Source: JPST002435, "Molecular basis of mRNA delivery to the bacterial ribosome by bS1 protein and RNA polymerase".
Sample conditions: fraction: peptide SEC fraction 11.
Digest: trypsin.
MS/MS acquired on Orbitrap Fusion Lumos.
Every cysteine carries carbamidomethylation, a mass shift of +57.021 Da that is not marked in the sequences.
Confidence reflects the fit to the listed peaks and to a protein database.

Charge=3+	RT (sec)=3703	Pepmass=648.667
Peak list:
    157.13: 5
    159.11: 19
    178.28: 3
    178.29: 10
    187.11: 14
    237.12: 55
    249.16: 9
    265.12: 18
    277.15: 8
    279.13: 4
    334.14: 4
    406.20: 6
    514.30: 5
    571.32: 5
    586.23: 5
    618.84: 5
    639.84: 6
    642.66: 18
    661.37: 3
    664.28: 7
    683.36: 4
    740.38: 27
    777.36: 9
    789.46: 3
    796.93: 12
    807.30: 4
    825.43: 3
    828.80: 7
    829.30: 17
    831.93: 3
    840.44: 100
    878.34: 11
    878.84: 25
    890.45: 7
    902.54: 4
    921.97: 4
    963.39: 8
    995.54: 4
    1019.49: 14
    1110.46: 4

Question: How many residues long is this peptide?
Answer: 17 residues long.

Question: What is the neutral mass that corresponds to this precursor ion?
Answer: 1942.979 Da = 3 × (m/z − 1.00728).

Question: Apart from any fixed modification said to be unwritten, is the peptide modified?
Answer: None to report.

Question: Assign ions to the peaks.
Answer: 514.30 is y5 | 661.37 is y6 | 789.46 is y7 | 902.54 is y8 | 618.84 is y11 2+ | 683.36 is y12 2+ | 740.38 is y13 2+ | 796.93 is y14 2+ | 840.44 is y15 2+ | 921.97 is y16 2+ | 265.12 is b2 | 831.93 is y15-NH3 2+ | 334.14 is b3-H2O | 890.45 is b16-H2O 2+ | 237.12 is a2 | 642.66 is precursor-H2O 3+ | 249.16 is internal-YI-CO | 277.15 is internal-YI

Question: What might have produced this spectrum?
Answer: TYSINEGNYIKFPNGVK [0.99]

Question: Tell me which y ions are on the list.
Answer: y5, y6, y7, y8, y11, y12, y13, y14, y15 and y16.

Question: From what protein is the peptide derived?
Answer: Fructose-1,6-bisphosphatase class 1 (fbp, Q8XCF0), residues 202 to 218.

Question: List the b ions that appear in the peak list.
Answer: b2.